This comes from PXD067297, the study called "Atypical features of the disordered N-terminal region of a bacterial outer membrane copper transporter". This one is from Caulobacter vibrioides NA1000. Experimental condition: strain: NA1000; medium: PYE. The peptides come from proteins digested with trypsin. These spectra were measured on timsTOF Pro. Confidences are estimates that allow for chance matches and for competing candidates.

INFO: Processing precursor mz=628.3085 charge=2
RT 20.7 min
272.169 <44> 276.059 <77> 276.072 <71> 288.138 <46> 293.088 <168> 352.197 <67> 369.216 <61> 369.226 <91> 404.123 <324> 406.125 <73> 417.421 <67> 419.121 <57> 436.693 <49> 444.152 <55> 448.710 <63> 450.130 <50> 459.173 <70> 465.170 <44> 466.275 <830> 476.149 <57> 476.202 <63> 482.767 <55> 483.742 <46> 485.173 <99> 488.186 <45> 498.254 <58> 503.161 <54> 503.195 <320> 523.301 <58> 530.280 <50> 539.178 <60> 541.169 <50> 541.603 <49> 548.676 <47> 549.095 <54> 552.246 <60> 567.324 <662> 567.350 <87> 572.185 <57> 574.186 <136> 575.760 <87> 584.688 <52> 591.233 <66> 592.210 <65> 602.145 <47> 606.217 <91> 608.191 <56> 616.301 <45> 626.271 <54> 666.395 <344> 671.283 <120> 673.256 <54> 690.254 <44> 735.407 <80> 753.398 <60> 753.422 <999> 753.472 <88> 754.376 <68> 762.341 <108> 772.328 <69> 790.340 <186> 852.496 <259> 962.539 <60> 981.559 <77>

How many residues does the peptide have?
The peptide has 11 residues.

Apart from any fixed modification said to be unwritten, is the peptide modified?
Yes. Mods: carbamidomethylation on C2.

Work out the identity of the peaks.
753.42 -> y7+, 466.28 -> y4+, 567.32 -> y5+, 666.40 -> y6+, 404.12 -> b3+, 503.20 -> b4+, 852.50 -> y8+, 790.34 -> b7+, 671.28 -> b6-H2O+, 762.34 -> a7+, 485.17 -> b4-H2O+, 369.23 -> y3+, 735.41 -> y7-H2O+, 772.33 -> b7-H2O+, 352.20 -> y3-NH3+, 962.54 -> y9-H2O+, 272.17 -> y2+

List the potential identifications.
DC[+57.0215]QVSVTPPPR
Estimated probability: 99%
Alternative assignments: none

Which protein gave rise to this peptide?
Conserved hypothetical membrane protein (CCNA_03532, A0A0H3CDJ6), residues 572 to 582.